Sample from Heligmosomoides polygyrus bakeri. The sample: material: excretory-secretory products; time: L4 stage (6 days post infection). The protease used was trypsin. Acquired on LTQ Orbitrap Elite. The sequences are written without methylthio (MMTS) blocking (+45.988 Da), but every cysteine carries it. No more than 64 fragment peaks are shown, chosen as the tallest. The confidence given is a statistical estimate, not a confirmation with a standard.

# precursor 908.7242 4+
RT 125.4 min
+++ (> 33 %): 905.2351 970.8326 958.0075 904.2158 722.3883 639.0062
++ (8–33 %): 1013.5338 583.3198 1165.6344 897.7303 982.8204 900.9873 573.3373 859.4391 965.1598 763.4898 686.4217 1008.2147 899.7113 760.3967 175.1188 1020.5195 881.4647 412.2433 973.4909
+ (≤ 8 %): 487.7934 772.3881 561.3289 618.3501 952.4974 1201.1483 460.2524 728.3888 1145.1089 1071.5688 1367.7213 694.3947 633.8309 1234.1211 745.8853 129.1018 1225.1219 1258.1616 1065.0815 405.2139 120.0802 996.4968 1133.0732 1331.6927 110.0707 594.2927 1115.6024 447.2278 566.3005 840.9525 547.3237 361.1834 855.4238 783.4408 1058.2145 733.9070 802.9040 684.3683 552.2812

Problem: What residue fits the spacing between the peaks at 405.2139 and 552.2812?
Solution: The residue mass of phenylalanine (F) is 147.0684, which matches the gap of 147.0673.

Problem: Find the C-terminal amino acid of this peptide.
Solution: Arginine, written R.

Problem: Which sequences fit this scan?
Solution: KFEFGLPGNGPAQFNLPHDVVTTPTSGHLLVADR - near certain, 99%

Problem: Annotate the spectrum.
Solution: 110.0707 -> imm(H); 120.0802 -> imm(F); 175.1188 -> y1; 361.1834 -> y3; 405.2139 -> b3; 412.2433 -> y7 2+; 447.2278 -> int(EFGL); 460.2524 -> y4; 552.2812 -> b4; 573.3373 -> y5; 583.3198 -> y11 2+; 639.0062 -> y18 3+; 684.3683 -> y13 2+; 686.4217 -> y6; 694.3947 -> a6; 722.3883 -> b6; 733.9070 -> y14 2+; 783.4408 -> y15 2+; 802.9040 -> b15 2+; 840.9525 -> y16 2+; 859.4391 -> b16 2+; 881.4647 -> y25 3+; 904.2158 -> parent-H2O 4+; 958.0075 -> y18 2+; 970.8326 -> y28 3+; 982.8204 -> b28 3+; 1020.5195 -> b29 3+; 1058.2145 -> b30 3+; 1071.5688 -> y20 2+; 1133.0732 -> b21 2+; 1145.1089 -> y21 2+; 1165.6344 -> y11; 1225.1219 -> b23-H2O 2+; 1234.1211 -> b23 2+; 1367.7213 -> y13

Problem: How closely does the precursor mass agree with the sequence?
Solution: Calculated m/z: 908.7219; error: +2.6 ppm.

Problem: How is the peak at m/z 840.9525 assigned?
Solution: The ion y16 2+ gives the peak at m/z 840.9525; it corresponds to the last 16 residues (DVVTTPTSGHLLVADR), charge 2+.